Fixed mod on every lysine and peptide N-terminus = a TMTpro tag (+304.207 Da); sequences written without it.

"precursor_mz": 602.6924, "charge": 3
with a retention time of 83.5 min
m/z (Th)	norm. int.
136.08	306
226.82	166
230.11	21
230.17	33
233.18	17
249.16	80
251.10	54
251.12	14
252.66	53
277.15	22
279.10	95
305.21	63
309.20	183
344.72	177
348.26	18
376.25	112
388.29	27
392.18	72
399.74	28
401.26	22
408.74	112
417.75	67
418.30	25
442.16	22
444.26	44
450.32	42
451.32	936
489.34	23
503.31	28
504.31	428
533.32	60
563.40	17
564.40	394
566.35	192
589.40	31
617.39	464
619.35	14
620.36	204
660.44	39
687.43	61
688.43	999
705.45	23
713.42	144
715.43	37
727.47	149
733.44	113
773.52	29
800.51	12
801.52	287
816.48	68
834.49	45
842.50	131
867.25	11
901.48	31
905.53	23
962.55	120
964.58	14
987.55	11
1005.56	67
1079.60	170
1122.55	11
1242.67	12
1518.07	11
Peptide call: AQLAIYDYIK, probability 99%
Calculated mass: 1805.0584 Da | Precursor error: -1.7 ppm | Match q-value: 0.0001 | Order not fixed by the main ion series: none
Fragment assignments: 688.43: b4, 451.32: y1, 617.39: b3, 504.31: b2, 564.40: y2, 136.08: immonium Y, 801.52: b5, 1079.60: b7, 727.47: y3, 842.50: y4, 376.25: b1, 279.10: int YD, 249.16: int IY-CO, 392.18: int IYD, 1005.56: y5, 305.21: intact tag, 251.10: int YD-CO, 660.44: a4, 589.40: a3, 773.52: a5, 442.16: int YDY, 277.15: int IY, 348.26: a1, 964.58: b6, 1242.67: b8, 987.55: y5-H2O
Likely co-fragmented peptide: IDSITAGMFDK (3+), giving 533.32: b2, 566.35: y2, 620.36: b3, 713.42: y3, 733.44: b4, 834.49: b5, 901.48: y5, 905.53: b6, 962.55: b7

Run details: The proteins were cleaved with trypsin. Spectra from Orbitrap Fusion Lumos.